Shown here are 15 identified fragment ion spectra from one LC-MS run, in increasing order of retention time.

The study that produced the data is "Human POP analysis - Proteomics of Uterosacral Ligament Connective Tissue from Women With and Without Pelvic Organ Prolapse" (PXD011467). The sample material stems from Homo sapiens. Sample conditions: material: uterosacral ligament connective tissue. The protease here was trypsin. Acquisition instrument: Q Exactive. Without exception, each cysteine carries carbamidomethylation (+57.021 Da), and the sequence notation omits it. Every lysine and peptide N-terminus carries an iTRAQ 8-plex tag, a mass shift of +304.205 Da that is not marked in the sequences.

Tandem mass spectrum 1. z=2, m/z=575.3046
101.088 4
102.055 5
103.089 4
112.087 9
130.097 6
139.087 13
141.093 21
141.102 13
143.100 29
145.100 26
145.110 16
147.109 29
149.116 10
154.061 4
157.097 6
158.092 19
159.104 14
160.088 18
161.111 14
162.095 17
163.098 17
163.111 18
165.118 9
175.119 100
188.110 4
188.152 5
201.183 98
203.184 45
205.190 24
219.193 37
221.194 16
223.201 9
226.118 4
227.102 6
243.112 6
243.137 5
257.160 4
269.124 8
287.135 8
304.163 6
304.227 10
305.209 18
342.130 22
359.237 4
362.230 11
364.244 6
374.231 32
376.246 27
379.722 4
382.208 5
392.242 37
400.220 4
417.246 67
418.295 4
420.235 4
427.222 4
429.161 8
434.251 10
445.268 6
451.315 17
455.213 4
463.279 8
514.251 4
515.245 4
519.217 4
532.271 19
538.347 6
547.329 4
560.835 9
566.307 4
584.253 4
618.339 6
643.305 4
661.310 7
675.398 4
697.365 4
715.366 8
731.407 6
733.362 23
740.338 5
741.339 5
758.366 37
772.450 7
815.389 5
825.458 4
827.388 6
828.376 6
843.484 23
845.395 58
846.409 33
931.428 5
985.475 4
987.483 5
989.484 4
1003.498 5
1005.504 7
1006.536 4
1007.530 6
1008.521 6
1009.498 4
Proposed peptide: SPEDLER [secure]
Mods: only the fixed ones; Monoisotopic mass: 1148.5980 Da
What each peak is: [(175.12, "y1"), (304.16, "y2"), (417.25, "y3"), (532.27, "y4"), (661.31, "y5"), (758.37, "y6"), (392.24, "b1"), (618.34, "b3"), (733.36, "b4"), (158.09, "y1-NH3"), (287.14, "y2-NH3"), (400.22, "y3-NH3"), (515.25, "y4-NH3"), (643.31, "y5-H2O"), (741.34, "y6-NH3"), (715.37, "b4-H2O"), (364.24, "a1"), (566.31, "p-H2O^2+"), (342.13, "internal PED"), (455.21, "internal PEDL"), (584.25, "internal PEDLE"), (102.06, "immonium E"), (112.09, "immonium R-NH3"), (305.21, "cleaved tag")]

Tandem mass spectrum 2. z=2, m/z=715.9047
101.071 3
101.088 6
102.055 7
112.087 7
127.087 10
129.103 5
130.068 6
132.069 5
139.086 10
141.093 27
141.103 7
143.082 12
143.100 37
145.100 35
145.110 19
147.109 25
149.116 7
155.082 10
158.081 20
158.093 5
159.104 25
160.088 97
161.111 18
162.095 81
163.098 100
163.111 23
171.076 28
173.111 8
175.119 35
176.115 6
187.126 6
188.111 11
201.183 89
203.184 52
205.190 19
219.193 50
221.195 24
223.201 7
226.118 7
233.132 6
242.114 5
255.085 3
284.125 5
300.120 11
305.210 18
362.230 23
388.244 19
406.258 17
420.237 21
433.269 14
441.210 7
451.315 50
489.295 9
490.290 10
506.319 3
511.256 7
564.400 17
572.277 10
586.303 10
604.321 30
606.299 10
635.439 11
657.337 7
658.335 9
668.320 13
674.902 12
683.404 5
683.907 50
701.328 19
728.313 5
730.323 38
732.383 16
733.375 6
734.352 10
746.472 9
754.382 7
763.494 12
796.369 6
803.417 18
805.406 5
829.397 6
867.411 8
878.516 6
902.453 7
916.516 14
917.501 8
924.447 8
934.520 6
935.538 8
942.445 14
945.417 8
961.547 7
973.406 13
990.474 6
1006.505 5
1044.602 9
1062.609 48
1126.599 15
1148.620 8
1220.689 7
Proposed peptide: TM(+15.99)DQALK [probable]
Mods: oxidation on M2; Monoisotopic mass: 1429.8060 Da
What each peak is: [(451.32, "y1"), (564.40, "y2"), (635.44, "y3"), (763.49, "y4"), (878.52, "y5"), (406.26, "b1"), (668.32, "b3"), (796.37, "b4"), (867.41, "b5"), (746.47, "y4-NH3"), (489.30, "b2-CH4SO"), (604.32, "b3-CH4SO"), (732.38, "b4-CH4SO"), (803.42, "b5-CH4SO"), (683.91, "p-CH4SO^2+"), (101.07, "immonium Q"), (305.21, "cleaved tag")]

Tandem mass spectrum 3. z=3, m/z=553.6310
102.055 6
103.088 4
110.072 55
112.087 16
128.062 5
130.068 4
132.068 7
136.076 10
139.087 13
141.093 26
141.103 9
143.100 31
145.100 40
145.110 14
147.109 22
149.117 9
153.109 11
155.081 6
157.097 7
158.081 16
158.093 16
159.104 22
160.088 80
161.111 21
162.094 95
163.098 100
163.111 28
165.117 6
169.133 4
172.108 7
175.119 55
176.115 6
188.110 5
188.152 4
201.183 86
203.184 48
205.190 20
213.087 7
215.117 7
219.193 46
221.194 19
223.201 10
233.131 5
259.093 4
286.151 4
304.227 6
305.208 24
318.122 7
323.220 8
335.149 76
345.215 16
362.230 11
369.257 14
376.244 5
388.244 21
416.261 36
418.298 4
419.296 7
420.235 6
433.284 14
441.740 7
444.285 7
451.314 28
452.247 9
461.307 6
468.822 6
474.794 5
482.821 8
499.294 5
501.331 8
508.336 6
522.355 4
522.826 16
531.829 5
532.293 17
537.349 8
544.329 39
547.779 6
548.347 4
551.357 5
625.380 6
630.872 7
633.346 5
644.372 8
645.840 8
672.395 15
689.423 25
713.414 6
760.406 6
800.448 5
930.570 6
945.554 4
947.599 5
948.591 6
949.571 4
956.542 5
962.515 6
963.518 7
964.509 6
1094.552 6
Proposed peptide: M(+15.99)LPDKDCR [probable]
Mods: oxidation on M1; Monoisotopic mass: 1657.8741 Da
What each peak is: [(175.12, "y1"), (335.15, "y2"), (441.74, "y4^2+"), (1094.55, "y6"), (547.78, "y6^2+"), (452.25, "b1"), (158.09, "y1-NH3"), (318.12, "y2-NH3"), (501.33, "b2-CH4SO"), (644.37, "b3-H2O"), (713.41, "b4-CH4SO"), (112.09, "immonium R-NH3")]

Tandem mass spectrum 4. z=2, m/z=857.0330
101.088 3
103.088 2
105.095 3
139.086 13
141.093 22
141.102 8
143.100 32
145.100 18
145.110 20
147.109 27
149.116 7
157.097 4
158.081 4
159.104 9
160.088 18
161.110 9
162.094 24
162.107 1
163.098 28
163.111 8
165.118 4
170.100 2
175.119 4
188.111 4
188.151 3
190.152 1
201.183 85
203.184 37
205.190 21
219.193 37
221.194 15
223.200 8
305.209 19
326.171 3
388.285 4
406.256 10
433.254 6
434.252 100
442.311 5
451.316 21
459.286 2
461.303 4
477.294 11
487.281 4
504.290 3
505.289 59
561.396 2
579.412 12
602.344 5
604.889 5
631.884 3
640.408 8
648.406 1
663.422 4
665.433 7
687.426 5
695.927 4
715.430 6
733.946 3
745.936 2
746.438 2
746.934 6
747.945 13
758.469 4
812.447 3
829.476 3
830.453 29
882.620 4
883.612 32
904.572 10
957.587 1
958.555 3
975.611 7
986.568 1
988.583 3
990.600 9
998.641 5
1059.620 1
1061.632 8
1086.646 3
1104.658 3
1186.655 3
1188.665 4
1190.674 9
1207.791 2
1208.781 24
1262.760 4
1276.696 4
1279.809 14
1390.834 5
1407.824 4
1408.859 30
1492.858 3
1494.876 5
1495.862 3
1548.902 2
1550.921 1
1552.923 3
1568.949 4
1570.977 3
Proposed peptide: EAPIDKK [secure]
Mods: only the fixed ones; Monoisotopic mass: 1712.0600 Da
What each peak is: [(451.32, "y1"), (883.61, "y2"), (998.64, "y3"), (1208.78, "y5"), (604.89, "y5^2+"), (1279.81, "y6"), (640.41, "y6^2+"), (434.25, "b1"), (505.29, "b2"), (602.34, "b3"), (715.43, "b4"), (830.45, "b5"), (1262.76, "b6"), (631.88, "b6^2+"), (487.28, "b2-H2O"), (812.45, "b5-H2O"), (406.26, "a1"), (477.29, "a2"), (687.43, "a4"), (326.17, "internal PID"), (758.47, "internal PIDK"), (305.21, "cleaved tag")]

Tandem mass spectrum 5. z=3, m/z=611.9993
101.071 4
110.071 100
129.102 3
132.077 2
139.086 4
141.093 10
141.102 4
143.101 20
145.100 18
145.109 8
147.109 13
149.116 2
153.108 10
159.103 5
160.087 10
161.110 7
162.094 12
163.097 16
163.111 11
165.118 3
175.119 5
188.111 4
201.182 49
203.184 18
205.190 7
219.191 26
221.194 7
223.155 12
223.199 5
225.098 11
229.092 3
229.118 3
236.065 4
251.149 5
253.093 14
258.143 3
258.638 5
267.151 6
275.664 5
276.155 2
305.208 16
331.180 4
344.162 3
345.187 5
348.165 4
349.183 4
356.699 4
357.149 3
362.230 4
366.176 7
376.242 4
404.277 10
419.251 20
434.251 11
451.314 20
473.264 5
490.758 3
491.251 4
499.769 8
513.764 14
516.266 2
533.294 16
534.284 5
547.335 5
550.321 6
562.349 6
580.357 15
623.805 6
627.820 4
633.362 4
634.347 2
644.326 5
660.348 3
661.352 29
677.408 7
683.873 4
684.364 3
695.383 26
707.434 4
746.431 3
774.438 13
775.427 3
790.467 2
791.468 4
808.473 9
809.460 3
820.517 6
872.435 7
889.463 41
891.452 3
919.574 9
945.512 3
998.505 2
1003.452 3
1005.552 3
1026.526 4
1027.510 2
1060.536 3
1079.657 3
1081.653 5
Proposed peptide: NNQIDHIDEK [secure]
Mods: only the fixed ones; Monoisotopic mass: 1832.9842 Da
What each peak is: [(451.31, "y1"), (580.36, "y2"), (695.38, "y3"), (808.47, "y4"), (473.26, "y5^2+"), (419.25, "b1"), (533.29, "b2"), (661.35, "b3"), (774.44, "b4"), (889.46, "b5"), (1026.53, "b6"), (513.76, "b6^2+"), (627.82, "b8^2+"), (562.35, "y2-H2O"), (516.27, "b2-NH3"), (644.33, "b3-NH3"), (872.44, "b5-NH3"), (633.36, "a3"), (366.18, "internal IDH"), (101.07, "immonium Q"), (110.07, "immonium H"), (305.21, "cleaved tag")]

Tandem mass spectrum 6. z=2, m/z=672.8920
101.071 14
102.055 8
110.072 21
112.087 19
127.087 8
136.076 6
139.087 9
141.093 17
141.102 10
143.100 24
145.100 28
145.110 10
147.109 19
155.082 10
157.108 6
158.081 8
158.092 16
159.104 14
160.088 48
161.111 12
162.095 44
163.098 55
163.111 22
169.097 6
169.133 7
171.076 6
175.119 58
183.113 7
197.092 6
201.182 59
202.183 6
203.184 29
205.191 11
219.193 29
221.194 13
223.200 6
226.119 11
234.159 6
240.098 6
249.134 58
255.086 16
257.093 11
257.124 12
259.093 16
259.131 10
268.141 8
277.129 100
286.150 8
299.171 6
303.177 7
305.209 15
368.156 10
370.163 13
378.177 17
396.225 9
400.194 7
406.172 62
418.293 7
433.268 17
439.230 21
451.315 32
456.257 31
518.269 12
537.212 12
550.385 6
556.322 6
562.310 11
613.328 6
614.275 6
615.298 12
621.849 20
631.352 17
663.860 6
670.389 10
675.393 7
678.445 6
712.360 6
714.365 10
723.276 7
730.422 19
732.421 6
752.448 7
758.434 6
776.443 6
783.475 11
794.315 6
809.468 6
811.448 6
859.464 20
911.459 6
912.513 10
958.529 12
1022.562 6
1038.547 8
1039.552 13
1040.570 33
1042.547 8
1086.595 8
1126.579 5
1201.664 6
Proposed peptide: QEITLPPSR [probable]
Mods: only the fixed ones; Monoisotopic mass: 1343.7716 Da
What each peak is: [(175.12, "y1"), (456.26, "y4"), (670.39, "y6"), (783.48, "y7"), (912.51, "y8"), (433.27, "b1"), (562.31, "b2"), (675.39, "b3"), (776.44, "b4"), (157.11, "y1-H2O"), (158.09, "y1-NH3"), (439.23, "y4-NH3"), (758.43, "b4-H2O"), (101.07, "immonium Q"), (102.06, "immonium E"), (112.09, "immonium R-NH3"), (305.21, "cleaved tag")]

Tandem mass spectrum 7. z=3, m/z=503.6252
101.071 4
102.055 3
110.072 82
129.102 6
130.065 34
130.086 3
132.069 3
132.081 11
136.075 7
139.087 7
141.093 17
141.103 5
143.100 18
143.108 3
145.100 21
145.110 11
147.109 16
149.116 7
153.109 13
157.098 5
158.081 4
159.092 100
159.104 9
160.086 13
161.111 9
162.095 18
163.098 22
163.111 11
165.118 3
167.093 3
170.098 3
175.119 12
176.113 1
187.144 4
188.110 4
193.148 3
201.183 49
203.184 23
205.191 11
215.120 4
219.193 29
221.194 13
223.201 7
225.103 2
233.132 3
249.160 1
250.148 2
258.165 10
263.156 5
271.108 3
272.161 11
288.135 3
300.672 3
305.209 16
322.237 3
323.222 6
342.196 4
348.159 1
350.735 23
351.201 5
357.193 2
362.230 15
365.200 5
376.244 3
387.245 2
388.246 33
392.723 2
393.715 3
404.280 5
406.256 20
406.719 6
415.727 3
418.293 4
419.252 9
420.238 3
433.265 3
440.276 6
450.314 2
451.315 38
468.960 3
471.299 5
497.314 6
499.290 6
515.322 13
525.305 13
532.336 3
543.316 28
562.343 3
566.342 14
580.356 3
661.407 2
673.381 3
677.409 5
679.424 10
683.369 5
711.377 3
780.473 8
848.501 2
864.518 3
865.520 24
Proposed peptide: THWTLDK [secure]
Mods: only the fixed ones; Monoisotopic mass: 1507.8608 Da
What each peak is: [(451.32, "y1"), (566.34, "y2"), (679.42, "y3"), (780.47, "y4"), (406.26, "b1"), (543.32, "b2"), (272.16, "b2^2+"), (365.20, "b3^2+"), (415.73, "b4^2+"), (525.31, "b2-H2O"), (263.16, "b2-H2O^2+"), (711.38, "b3-H2O"), (406.72, "b4-H2O^2+"), (515.32, "a2"), (110.07, "immonium H"), (159.09, "immonium W"), (305.21, "cleaved tag")]

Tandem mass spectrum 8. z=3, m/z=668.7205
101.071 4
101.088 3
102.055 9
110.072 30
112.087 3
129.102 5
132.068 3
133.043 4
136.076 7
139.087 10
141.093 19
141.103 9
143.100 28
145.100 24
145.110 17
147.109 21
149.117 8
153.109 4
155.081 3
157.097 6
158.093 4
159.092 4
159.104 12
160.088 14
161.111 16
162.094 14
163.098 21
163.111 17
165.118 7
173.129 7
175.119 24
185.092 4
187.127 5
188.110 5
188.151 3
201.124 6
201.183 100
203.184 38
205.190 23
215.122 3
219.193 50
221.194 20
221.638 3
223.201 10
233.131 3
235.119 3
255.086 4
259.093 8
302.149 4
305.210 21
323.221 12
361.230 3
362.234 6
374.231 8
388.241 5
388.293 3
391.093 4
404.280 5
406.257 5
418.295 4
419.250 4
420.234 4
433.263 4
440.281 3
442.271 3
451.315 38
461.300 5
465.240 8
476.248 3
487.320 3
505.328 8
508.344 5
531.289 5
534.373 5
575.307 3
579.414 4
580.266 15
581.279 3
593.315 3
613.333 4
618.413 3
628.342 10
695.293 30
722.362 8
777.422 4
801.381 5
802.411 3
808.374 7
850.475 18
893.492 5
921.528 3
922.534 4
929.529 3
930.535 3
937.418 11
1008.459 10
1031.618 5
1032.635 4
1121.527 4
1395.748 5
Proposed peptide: CDDLEALKK [probable]
Mods: only the fixed ones; Monoisotopic mass: 2003.1489 Da
What each peak is: [(451.32, "y1"), (534.37, "y4^2+"), (465.24, "b1"), (580.27, "b2"), (695.29, "b3"), (808.37, "b4"), (937.42, "b5"), (1008.46, "b6"), (1121.53, "b7"), (777.42, "b8^2+"), (102.06, "immonium E"), (133.04, "immonium C(cam)"), (305.21, "cleaved tag")]

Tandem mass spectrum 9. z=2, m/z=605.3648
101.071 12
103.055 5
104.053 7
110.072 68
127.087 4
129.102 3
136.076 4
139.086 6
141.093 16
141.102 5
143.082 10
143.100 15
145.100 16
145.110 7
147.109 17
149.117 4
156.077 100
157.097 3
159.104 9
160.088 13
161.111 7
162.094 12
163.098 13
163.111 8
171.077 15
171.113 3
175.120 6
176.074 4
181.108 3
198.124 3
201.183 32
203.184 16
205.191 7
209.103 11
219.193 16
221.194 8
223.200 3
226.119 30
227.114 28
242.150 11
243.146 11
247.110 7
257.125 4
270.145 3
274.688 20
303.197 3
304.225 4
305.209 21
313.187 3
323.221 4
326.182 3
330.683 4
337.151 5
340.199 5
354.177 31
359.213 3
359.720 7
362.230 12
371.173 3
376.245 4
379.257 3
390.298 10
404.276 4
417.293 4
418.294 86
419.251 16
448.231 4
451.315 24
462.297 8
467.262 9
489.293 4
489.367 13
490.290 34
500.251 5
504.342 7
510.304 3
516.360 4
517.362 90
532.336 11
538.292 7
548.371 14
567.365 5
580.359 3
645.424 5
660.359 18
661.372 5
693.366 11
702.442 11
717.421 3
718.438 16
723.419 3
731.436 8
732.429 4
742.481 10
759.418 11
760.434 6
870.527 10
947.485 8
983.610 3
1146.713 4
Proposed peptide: LVPQQLAH [secure]
Mods: only the fixed ones; Monoisotopic mass: 1208.7184 Da
What each peak is: [(156.08, "y1"), (227.11, "y2"), (340.20, "y3"), (693.37, "y6"), (418.29, "b1"), (517.36, "b2"), (742.48, "b4"), (870.53, "b5"), (983.61, "b6"), (209.10, "y2-H2O"), (226.12, "y4-NH3^2+"), (390.30, "a1"), (489.37, "a2"), (313.19, "internal QLA"), (354.18, "internal PQQ"), (467.26, "internal PQQL"), (101.07, "immonium Q"), (110.07, "immonium H")]

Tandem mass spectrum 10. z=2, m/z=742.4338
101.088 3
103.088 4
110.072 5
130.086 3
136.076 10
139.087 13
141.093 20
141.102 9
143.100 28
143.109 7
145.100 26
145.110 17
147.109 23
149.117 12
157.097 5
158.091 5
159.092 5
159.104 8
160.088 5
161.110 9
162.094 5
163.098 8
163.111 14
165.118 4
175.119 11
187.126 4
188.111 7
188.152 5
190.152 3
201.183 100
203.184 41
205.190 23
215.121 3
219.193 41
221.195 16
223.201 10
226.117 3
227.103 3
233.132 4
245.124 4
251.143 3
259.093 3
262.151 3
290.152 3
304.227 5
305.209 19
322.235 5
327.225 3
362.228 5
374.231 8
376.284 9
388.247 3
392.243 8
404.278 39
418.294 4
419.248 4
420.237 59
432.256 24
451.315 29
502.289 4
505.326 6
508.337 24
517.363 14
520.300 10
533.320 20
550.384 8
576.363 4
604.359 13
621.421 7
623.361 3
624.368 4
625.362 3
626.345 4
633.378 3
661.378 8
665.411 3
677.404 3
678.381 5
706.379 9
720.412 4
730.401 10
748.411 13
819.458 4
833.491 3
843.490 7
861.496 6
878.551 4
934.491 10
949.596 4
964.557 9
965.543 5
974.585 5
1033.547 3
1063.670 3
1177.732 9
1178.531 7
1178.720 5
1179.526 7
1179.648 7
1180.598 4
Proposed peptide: SQWLDVK [probable]
Mods: only the fixed ones; Monoisotopic mass: 1482.8656 Da
What each peak is: [(451.32, "y1"), (550.38, "y2"), (665.41, "y3"), (392.24, "b1"), (520.30, "b2"), (706.38, "b3"), (819.46, "b4"), (934.49, "b5"), (1033.55, "b6"), (502.29, "b2-H2O"), (678.38, "a3"), (159.09, "immonium W"), (305.21, "cleaved tag")]

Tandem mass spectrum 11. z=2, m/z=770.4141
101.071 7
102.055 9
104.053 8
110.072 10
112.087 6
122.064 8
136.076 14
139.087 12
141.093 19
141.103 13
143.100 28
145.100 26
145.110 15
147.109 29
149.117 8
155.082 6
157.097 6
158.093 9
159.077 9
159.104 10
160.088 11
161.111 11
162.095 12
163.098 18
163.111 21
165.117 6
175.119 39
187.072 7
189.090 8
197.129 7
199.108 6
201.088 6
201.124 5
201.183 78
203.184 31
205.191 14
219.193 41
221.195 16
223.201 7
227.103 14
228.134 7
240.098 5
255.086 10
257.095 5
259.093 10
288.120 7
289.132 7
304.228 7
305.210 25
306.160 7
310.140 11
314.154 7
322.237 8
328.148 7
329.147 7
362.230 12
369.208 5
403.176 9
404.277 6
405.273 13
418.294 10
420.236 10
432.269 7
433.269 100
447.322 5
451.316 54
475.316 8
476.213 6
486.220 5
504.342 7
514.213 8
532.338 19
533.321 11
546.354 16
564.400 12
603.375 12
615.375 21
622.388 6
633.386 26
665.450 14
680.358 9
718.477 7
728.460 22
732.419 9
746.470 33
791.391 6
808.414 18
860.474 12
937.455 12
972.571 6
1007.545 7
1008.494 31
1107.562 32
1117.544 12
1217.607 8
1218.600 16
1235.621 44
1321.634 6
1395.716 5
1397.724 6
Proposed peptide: QVAEQFLNMR [secure]
Mods: only the fixed ones; Monoisotopic mass: 1538.8182 Da
What each peak is: [(175.12, "y1"), (306.16, "y2"), (680.36, "y5"), (808.41, "y6"), (937.46, "y7"), (1008.49, "y8"), (1107.56, "y9"), (433.27, "b1"), (532.34, "b2"), (603.38, "b3"), (732.42, "b4"), (860.47, "b5"), (1007.55, "b6"), (158.09, "y1-NH3"), (289.13, "y2-NH3"), (403.18, "y3-NH3"), (791.39, "y6-NH3"), (405.27, "a1"), (504.34, "a2"), (329.15, "internal AEQ"), (476.21, "internal AEQF"), (101.07, "immonium Q"), (102.06, "immonium E"), (104.05, "immonium M"), (112.09, "immonium R-NH3")]

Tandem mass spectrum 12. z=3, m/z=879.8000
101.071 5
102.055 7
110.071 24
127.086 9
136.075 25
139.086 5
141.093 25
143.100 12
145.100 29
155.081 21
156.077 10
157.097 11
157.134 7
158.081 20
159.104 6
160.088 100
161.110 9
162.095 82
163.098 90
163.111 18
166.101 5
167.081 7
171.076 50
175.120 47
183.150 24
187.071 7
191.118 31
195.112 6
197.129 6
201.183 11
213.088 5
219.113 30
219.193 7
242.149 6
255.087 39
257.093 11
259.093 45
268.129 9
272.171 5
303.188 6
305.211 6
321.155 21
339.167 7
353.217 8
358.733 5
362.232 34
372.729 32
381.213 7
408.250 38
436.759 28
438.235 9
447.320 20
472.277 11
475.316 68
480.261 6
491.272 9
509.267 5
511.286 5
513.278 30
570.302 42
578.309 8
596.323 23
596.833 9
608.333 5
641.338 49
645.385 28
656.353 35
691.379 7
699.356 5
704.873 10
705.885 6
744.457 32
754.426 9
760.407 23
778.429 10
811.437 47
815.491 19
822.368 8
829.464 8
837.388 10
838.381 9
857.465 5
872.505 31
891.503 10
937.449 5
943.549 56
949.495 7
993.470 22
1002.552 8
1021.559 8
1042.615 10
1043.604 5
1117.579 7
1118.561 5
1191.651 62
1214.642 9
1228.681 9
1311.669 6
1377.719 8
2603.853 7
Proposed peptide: GESLSLPGPSPPPDGTEQVIISR [probable]
Mods: only the fixed ones; Monoisotopic mass: 2636.3964 Da
What each peak is: [(175.12, "y1"), (1002.55, "y9"), (1117.58, "y10"), (1214.64, "y11"), (1311.67, "y12"), (656.35, "y12^2+"), (704.87, "y13^2+"), (362.23, "b1"), (491.27, "b2"), (578.31, "b3"), (691.38, "b4"), (778.43, "b5"), (891.50, "b6"), (1021.56, "y20-H2O^2+"), (760.41, "b5-H2O"), (101.07, "immonium Q"), (102.06, "immonium E"), (305.21, "cleaved tag")]

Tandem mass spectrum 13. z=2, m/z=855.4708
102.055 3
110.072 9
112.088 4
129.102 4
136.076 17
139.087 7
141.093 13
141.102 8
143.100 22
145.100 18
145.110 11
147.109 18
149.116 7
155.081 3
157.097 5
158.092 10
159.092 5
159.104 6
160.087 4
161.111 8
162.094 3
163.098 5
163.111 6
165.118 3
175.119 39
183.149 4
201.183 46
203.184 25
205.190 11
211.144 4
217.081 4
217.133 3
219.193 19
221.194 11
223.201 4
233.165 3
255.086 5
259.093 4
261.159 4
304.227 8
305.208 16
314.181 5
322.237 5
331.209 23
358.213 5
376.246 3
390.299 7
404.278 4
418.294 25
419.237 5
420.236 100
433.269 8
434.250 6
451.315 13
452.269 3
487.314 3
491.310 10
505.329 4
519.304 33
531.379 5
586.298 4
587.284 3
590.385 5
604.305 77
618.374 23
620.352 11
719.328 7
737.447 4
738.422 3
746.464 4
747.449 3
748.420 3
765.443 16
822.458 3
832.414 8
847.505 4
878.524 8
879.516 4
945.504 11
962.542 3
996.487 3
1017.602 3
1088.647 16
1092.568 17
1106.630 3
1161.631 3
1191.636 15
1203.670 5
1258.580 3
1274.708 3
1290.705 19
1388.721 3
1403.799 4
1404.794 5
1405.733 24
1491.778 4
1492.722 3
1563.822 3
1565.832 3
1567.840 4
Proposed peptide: DVVFLLDGSEGVR [secure]
Mods: only the fixed ones; Monoisotopic mass: 1708.9303 Da
What each peak is: [(175.12, "y1"), (331.21, "y3"), (604.31, "y6"), (719.33, "y7"), (832.41, "y8"), (945.50, "y9"), (1092.57, "y10"), (1191.64, "y11"), (1290.71, "y12"), (420.24, "b1"), (519.30, "b2"), (618.37, "b3"), (765.44, "b4"), (878.52, "b5"), (1106.63, "b7"), (158.09, "y1-NH3"), (314.18, "y3-NH3"), (586.30, "y6-H2O"), (587.28, "y6-NH3"), (491.31, "a2"), (590.39, "a3"), (737.45, "a4"), (129.10, "internal GV-CO"), (157.10, "internal GV"), (217.08, "internal SE"), (233.17, "internal FL-CO"), (261.16, "internal FL"), (102.06, "immonium E"), (112.09, "immonium R-NH3")]

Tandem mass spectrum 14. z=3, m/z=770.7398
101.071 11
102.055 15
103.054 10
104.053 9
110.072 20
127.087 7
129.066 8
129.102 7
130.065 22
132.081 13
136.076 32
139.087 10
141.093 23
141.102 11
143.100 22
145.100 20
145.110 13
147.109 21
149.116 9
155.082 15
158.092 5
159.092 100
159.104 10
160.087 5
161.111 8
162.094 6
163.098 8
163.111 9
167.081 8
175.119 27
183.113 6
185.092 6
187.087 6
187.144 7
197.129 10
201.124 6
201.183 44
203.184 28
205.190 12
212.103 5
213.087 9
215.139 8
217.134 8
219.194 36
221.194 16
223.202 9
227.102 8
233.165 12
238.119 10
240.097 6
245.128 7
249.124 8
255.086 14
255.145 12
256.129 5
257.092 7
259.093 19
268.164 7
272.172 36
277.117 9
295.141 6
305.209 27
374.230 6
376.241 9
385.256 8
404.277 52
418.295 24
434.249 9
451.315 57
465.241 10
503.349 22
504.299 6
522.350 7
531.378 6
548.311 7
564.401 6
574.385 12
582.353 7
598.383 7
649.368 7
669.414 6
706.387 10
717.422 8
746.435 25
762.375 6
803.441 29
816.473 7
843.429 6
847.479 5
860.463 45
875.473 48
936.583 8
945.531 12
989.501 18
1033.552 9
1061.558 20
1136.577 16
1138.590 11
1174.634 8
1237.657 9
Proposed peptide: VVAGDEWLFEGPGTYIPR [secure]
Mods: only the fixed ones; Monoisotopic mass: 2309.1999 Da
What each peak is: [(175.12, "y1"), (272.17, "y2"), (385.26, "y3"), (548.31, "y4"), (649.37, "y5"), (706.39, "y6"), (803.44, "y7"), (860.46, "y8"), (989.50, "y9"), (1136.58, "y10"), (404.28, "b1"), (503.35, "b2"), (574.39, "b3"), (746.44, "b5"), (875.47, "b6"), (1061.56, "b7"), (1174.63, "b8"), (158.09, "y1-NH3"), (255.15, "y2-NH3"), (843.43, "y8-NH3"), (847.48, "a6"), (212.10, "internal GPG"), (238.12, "internal PGT-H2O"), (256.13, "internal PGT"), (102.06, "immonium E"), (136.08, "immonium Y"), (159.09, "immonium W")]

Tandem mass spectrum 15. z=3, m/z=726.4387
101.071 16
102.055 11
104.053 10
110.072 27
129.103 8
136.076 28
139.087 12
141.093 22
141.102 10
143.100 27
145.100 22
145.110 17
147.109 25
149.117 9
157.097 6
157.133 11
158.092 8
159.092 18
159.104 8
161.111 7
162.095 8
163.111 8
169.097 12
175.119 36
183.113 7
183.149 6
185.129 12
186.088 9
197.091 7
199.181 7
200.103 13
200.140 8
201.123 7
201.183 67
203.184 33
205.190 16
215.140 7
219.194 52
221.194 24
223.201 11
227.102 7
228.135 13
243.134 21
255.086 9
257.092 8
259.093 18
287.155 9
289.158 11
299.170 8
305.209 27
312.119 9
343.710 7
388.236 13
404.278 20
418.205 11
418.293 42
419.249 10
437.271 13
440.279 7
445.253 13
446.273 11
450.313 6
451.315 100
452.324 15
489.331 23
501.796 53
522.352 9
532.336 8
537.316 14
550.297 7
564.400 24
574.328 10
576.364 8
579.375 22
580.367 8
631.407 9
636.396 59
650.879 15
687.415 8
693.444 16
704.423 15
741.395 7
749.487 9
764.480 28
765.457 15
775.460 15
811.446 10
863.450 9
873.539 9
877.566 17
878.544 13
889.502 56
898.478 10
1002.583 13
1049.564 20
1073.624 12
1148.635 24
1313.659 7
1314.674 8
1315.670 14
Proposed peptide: LASQANIAQVLAELK [secure]
Mods: only the fixed ones; Monoisotopic mass: 2176.3041 Da
What each peak is: [(451.32, "y1"), (564.40, "y2"), (693.44, "y3"), (764.48, "y4"), (877.57, "y5"), (418.29, "b1"), (489.33, "b2"), (576.36, "b3"), (704.42, "b4"), (775.46, "b5"), (889.50, "b6"), (1002.58, "b7"), (1073.62, "b8"), (636.40, "y9-NH3^2+"), (299.17, "internal ANI"), (101.07, "immonium Q"), (102.06, "immonium E")]